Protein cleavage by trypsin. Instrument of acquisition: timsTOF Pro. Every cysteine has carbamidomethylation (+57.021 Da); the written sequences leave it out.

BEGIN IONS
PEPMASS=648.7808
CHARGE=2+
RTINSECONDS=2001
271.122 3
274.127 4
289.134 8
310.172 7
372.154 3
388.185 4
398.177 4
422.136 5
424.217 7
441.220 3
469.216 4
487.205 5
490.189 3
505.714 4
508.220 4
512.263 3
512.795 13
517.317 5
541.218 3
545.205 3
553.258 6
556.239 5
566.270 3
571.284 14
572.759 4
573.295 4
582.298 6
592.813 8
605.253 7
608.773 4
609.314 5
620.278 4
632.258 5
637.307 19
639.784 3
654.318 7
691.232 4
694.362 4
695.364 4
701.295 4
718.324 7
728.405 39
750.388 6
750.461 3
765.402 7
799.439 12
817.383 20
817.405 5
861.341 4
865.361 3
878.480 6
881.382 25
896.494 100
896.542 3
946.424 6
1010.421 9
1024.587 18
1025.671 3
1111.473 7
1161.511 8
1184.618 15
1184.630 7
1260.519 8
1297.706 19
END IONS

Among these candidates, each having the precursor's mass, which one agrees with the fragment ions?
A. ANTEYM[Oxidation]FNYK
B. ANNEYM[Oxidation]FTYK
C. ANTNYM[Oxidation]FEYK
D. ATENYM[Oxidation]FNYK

A
The b and y ion matches total 9 for A, 3 for B, 5 for C and 5 for D.

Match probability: 0.99
Fragment ions:
310.172 y2
424.217 y3
505.714 y7++
556.239 y8++
571.284 y4
654.318 y5-CH4SO
701.295 y5-NH3
718.324 y5
817.383 y6-CH4SO
881.382 y6
946.424 y7-CH4SO
1010.421 y7
1111.473 y8
1161.511 y9-CH4SO